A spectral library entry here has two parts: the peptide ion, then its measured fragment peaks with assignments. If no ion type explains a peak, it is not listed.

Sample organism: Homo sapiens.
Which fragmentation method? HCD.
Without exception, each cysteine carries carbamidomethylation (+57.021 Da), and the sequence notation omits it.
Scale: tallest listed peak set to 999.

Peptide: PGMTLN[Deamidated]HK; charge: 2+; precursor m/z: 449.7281
110.072 = 125 = immonium H
127.087 = 108 = a2
129.103 = 123 = y1-H2O
130.087 = 91 = y1-NH3
147.113 = 193 = y1
155.082 = 542 = b2
225.099 = 55 = int. N[Deamidated]H-CO
253.094 = 42 = int. N[Deamidated]H
258.128 = 54 = a3
266.162 = 336 = y2-H2O
284.173 = 999 = y2
286.123 = 186 = b3
359.177 = 31 = a4
366.177 = 31 = int. LN[Deamidated]H
369.161 = 111 = b4-H2O
376.675 = 88 = b7++
381.190 = 118 = y3-H2O
387.172 = 99 = b4
399.200 = 213 = y3
401.201 = 25 = y7++
440.723 = 669 = p-H2O++
467.227 = 51 = int. TLN[Deamidated]H
472.262 = 58 = a5
482.247 = 57 = b5-H2O
494.275 = 78 = y4-H2O
500.258 = 67 = b5
512.285 = 103 = y4
595.323 = 167 = y5-H2O
597.271 = 86 = b6-H2O
613.333 = 187 = y5
615.283 = 347 = b6
724.351 = 29 = a7
726.363 = 131 = y6-H2O
734.333 = 43 = b7-H2O
744.375 = 158 = y6
752.342 = 161 = b7
783.384 = 351 = y7-H2O
801.396 = 466 = y7
Assignment confidence: firm, 99%

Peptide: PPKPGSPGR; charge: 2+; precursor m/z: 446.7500
155.082 = 11 = int. PG
158.092 = 13 = y1-NH3
167.118 = 16 = a2
175.119 = 45 = y1
195.113 = 29 = b2
226.155 = 295 = int. PK
285.654 = 98 = y6++
312.168 = 34 = y3-NH3
323.208 = 77 = b3
329.193 = 41 = y3
341.191 = 10 = y7-NH3++
349.701 = 71 = y7++
398.228 = 91 = y8++
416.228 = 20 = y4
437.747 = 17 = p-H2O++
473.248 = 79 = y5
552.289 = 37 = y6-H2O
570.300 = 999 = y6
698.396 = 126 = y7
778.424 = 12 = y8-NH3
795.447 = 203 = y8
Assignment confidence: good, 90%

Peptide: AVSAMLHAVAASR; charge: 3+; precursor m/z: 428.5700
110.072 = 334 = immonium H
131.082 = 97 = int. SA-CO
143.118 = 999 = a2
158.092 = 46 = y1-NH3
159.077 = 90 = int. SA
171.113 = 238 = b2
175.119 = 191 = y1
209.104 = 125 = int. HA
223.155 = 56 = int. LH-CO
240.135 = 23 = b3-H2O
245.125 = 68 = y2-NH3
251.151 = 104 = int. LH
262.151 = 36 = y2
290.117 = 273 = int. SAM
308.171 = 44 = int. HAV
316.163 = 23 = y3-NH3
322.188 = 45 = int. LHA
333.188 = 75 = y3
347.689 = 44 = y7-NH3++
356.199 = 488 = y7++
382.193 = 46 = int. MLH
403.202 = 40 = int. SAML
404.226 = 278 = y4
412.741 = 116 = y8++
453.229 = 40 = int. AMLH
478.259 = 135 = y9++
503.294 = 449 = y5
513.779 = 85 = y10++
557.297 = 497 = y11++
574.332 = 974 = y6
694.364 = 60 = y7-NH3
710.368 = 44 = b7
711.391 = 884 = y7
824.475 = 212 = y8
955.517 = 62 = y9
Assignment confidence: firm, 99%

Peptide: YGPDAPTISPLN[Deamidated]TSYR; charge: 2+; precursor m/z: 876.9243
136.076 = 100 = immonium Y
155.081 = 37 = int. GP
175.119 = 83 = y1
181.097 = 32 = int. PT-H2O
199.108 = 31 = int. PT
201.124 = 32 = int. IS
213.087 = 104 = int. PD
229.119 = 30 = int. LN[Deamidated]
270.108 = 90 = int. GPD
284.124 = 82 = int. PDA
341.146 = 98 = int. GPDA
415.161 = 36 = b4-H2O
433.169 = 60 = b4
476.214 = 172 = a5
486.197 = 32 = b5-H2O
504.208 = 89 = b5
526.261 = 119 = y4
625.324 = 59 = y11++
766.884 = 38 = y14++
851.425 = 202 = y7
867.917 = 38 = p-H2O++
938.456 = 383 = y8
1051.542 = 94 = y9
1152.596 = 89 = y10
1231.636 = 52 = y11-H2O
1232.621 = 40 = y11-NH3
1249.641 = 999 = y11
1320.677 = 99 = y12
1435.706 = 44 = y13
Assignment confidence: firm, 99%

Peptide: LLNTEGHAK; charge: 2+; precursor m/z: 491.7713
110.072 = 33 = immonium H
129.103 = 17 = y1-H2O
130.087 = 13 = y1-NH3
147.113 = 22 = y1
167.093 = 14 = int. GH-CO
188.104 = 13 = int. NT-CO
195.089 = 25 = int. GH
199.181 = 765 = a2
200.140 = 12 = y2-H2O
209.104 = 26 = int. HA
216.099 = 30 = int. NT
218.151 = 41 = y2
227.176 = 238 = b2
228.135 = 41 = int. LN
266.125 = 24 = int. GHA
312.658 = 17 = y6-H2O++
321.665 = 16 = y6++
324.131 = 21 = int. EGH
341.219 = 30 = b3
355.210 = 72 = y3
369.681 = 62 = y7-H2O++
370.177 = 71 = y7-NH3++
378.687 = 66 = y7++
395.168 = 19 = int. EGHA
412.231 = 166 = y4
425.178 = 23 = int. TEGH
426.225 = 39 = y8-H2O++
426.718 = 61 = y8-NH3++
435.228 = 84 = y8++
482.766 = 16 = p-H2O++
483.261 = 21 = p-NH3++
523.266 = 29 = y5-H2O
541.275 = 128 = y5
624.311 = 35 = y6-H2O
642.323 = 287 = y6
738.354 = 160 = y7-H2O
739.342 = 221 = y7-NH3
756.365 = 999 = y7
851.439 = 19 = y8-H2O
852.427 = 40 = y8-NH3
869.450 = 191 = y8
Assignment confidence: firm, 99%

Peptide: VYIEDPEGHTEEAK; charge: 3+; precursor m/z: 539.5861
102.055 = 113 = immonium E
110.072 = 230 = immonium H
129.102 = 632 = y1-H2O
130.086 = 160 = y1-NH3
136.076 = 999 = immonium Y
147.113 = 181 = y1
218.150 = 134 = y2
235.144 = 450 = a2
263.138 = 132 = b2
499.233 = 198 = y9++
577.284 = 86 = y5
771.361 = 180 = y7
900.404 = 70 = y8
997.452 = 159 = y9
Assignment confidence: firm, 99%